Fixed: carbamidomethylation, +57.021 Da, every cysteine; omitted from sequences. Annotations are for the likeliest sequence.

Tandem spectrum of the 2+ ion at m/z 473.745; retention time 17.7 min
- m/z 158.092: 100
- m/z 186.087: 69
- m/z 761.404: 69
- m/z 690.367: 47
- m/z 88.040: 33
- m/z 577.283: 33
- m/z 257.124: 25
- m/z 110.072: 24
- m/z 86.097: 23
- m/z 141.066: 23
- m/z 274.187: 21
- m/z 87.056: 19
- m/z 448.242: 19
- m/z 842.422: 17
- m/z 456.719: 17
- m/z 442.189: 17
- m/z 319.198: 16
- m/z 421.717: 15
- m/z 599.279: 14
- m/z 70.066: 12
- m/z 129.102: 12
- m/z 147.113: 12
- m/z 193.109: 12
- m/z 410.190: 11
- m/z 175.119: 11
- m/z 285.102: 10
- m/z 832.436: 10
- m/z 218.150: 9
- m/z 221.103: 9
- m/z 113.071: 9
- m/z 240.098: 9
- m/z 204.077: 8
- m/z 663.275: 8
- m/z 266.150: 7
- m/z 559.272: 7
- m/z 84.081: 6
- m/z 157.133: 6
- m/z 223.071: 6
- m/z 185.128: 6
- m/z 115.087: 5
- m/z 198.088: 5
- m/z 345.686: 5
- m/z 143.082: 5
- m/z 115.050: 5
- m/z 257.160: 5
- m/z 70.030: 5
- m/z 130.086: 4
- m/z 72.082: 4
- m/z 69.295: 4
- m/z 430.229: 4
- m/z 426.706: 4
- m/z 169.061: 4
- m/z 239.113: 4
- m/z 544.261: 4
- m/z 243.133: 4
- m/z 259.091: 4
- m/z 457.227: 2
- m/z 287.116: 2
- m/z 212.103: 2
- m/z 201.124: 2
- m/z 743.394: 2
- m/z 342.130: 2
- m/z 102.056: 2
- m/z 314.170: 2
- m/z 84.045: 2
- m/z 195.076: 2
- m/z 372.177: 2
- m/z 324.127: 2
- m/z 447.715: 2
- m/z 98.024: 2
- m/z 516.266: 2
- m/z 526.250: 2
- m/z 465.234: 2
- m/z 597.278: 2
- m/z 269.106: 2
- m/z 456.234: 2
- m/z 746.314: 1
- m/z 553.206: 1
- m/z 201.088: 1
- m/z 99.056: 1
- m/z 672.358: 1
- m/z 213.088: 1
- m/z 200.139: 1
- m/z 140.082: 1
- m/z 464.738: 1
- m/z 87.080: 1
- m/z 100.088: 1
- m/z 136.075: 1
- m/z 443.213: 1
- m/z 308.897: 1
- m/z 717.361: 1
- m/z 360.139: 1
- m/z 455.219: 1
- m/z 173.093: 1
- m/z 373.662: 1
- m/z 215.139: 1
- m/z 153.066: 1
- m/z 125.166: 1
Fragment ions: y1 147.11, y2 218.15, y3 319.20, y4 448.24, y5 577.28, y6 690.37, y6(2+) 345.69, y7 761.40, y8 832.44, b2 186.09, b3 257.12, y1-H2O 129.10, y1-NH3 130.09, y2-H2O 200.14, y2-NH3 201.12, y4-H2O 430.23, y5-H2O 559.27, y6-H2O 672.36, y7-H2O 743.39, b2-NH3 169.06, b3-H2O 239.11, b3-NH3 240.10, a1 87.06, a2 158.09, p-H2O(2+) 464.74, p-NH3(2+) 465.23, int. AA-CO 115.09, int. AA 143.08, int. AL-CO 157.13, int. TA 173.09, int. AL 185.13, int. LE-CO 215.14, int. LE 243.13, int. EE 259.09, int. ALE 314.17, int. EET-H2O 342.13, int. EET 360.14, int. LEE 372.18, int. ALEE 443.21, E-H2O immonium 84.05, K-NH3 immonium 84.08, L/I immonium 86.10, E immonium 102.06
Candidate sequences: {"NAALEETAK": "very strong"}
Chemical formula: C39H67N11O16
Share of listed intensity explained: 61%
Source protein: General stress protein 17M-like domain-containing protein (F7D13_12020, A0ABX6EK37)
Position in protein: 157-165
Neutral mass: 945.475 Da

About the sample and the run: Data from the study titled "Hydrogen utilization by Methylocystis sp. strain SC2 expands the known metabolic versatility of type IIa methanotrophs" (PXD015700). Species: Methylocystis hydrogenophila. Conditions of this sample: strain: SC2; material: cells. Digestion: trypsin. Tandem mass spectra were obtained on Q Exactive.